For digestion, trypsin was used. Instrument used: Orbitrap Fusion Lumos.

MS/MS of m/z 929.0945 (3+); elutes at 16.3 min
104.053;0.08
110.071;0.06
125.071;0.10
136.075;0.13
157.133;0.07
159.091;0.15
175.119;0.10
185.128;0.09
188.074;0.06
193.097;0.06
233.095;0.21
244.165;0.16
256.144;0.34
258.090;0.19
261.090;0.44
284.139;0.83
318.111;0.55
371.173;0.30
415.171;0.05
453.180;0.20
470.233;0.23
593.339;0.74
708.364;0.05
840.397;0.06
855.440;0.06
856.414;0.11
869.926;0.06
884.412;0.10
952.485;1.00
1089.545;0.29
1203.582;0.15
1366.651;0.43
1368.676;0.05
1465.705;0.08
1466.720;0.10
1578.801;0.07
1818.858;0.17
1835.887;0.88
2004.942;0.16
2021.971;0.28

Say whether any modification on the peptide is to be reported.
Yes. To report: carbamidomethylation on C9.

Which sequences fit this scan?
MEGYPWWPC[Carbamidomethyl]LVYNHPFDGTFIR
Conf.: 99%

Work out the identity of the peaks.
* 104.05 = imm M
* 110.07 = imm H
* 136.08 = imm Y
* 159.09 = imm W
* 175.12 = y1
* 233.10 = a2
* 256.14 = int(PW-28)
* 258.09 = int(PC[Carbamidomethyl])
* 261.09 = b2
* 284.14 = int(PW)
* 318.11 = b3
* 371.17 = int(PC[Carbamidomethyl]L)
* 415.17 = int(YNH)
* 593.34 = y5
* 708.36 = y6
* 855.44 = y7
* 869.93 = y14^2+
* 952.49 = y8
* 1089.55 = y9
* 1203.58 = y10
* 1366.65 = y11
* 1578.80 = y13
* 1818.86 = y15-17
* 1835.89 = y15
* 2004.94 = y16-17
* 2021.97 = y16